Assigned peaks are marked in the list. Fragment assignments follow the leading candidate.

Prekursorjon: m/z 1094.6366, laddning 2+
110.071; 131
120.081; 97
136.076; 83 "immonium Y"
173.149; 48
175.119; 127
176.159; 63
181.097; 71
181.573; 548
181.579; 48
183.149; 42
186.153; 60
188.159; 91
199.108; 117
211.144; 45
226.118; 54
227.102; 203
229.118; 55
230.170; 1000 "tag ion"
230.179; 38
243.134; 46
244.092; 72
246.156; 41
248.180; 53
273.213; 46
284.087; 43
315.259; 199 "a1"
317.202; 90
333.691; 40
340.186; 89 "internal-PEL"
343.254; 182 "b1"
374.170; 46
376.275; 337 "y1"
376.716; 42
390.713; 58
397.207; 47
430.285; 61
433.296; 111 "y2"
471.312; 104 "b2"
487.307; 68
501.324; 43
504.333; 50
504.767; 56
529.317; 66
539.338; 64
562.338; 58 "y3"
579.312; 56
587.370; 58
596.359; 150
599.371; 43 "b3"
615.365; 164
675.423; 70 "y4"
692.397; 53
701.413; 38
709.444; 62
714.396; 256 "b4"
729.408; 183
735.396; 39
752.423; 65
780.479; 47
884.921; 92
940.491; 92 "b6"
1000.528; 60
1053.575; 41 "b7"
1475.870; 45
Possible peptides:
1) [TMT6plex]-IQQDPELLAYILEGK[TMT6plex] | 0.99
Modified residues: a TMT 6/10/11-plex tag on the N-terminus and a TMT 6/10/11-plex tag on K15; Elemental formula: C95[13C]8H168N20[15N]2O29; Explained intensity: 40%; Neutral mass: 2187.259 Da

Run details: Sample organism: Mus musculus. Sample conditions: strain: C57BL/6J background; material: hippocampus; time: postnatal day 20; extract: total proteome (phospho-enrichment flow-through), high-pH reversed-phase fraction; tmt mix: 5 control and 5 Ndr1/2 double knockout hippocampi; fraction: high-pH fraction 4. The protein sample was treated with trypsin for digestion. Fragment spectra were generated by HCD and measured on Orbitrap Eclipse.